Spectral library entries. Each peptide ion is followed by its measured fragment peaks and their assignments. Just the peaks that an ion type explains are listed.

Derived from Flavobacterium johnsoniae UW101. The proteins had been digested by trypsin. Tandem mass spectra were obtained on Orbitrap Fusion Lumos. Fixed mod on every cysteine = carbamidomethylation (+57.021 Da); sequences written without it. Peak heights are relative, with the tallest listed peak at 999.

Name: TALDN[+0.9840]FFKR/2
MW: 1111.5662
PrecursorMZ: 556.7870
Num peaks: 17
120.0798 381 imm F
145.0963 716 a2
157.1324 243 internal AL-CO
173.0910 754 b2
175.1180 428 y1
185.1273 123 internal AL
201.1220 337 internal LD-CO
229.1174 362 internal LD
263.1017 141 internal N[+0.9840]F
303.2121 185 y2
344.1439 150 internal LDN[+0.9840]
450.2787 139 y3
470.7456 194 y7++
597.3472 709 y4
712.3742 999 y5
827.4013 700 y6
940.4835 443 y7
Match probability: 0.99